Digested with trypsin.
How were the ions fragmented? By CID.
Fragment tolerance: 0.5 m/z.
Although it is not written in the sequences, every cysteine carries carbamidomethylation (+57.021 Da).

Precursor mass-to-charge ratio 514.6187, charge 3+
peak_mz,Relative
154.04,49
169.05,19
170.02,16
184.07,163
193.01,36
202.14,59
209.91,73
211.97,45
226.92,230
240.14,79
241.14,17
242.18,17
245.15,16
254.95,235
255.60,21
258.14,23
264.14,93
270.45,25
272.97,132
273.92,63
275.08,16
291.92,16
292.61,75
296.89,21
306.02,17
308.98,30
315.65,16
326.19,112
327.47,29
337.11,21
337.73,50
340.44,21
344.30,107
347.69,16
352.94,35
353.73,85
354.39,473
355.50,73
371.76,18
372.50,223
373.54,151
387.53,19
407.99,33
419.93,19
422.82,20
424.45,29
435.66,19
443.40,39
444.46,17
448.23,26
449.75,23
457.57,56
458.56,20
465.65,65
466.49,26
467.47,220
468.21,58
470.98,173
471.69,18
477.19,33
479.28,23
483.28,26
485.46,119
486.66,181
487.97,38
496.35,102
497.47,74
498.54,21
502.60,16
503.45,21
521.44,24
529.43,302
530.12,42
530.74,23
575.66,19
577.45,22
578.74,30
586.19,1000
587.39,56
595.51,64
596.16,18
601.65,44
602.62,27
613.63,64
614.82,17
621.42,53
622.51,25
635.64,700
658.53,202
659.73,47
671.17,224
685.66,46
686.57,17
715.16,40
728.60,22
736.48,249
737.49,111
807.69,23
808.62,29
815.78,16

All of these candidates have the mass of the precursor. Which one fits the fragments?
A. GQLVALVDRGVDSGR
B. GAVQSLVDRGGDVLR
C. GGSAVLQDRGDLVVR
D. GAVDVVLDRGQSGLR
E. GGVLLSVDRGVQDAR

C - GGSAVLQDRGDLVVR. The b and y ions that match come to 3 for A, 6 for B, 18 for C, 3 for D and 4 for E.

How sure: almost certain
Fragment matches:
m/z 486.66: y4
m/z 601.65: y5
m/z 658.53: y6
m/z 586.19: y10 2+
m/z 635.64: y11 2+
m/z 671.17: y12 2+
m/z 372.50: b5
m/z 485.46: b6
m/z 613.63: b7
m/z 728.60: b8
m/z 354.39: b5-H2O
m/z 467.47: b6-H2O
m/z 344.30: a5
m/z 614.82: b7 13C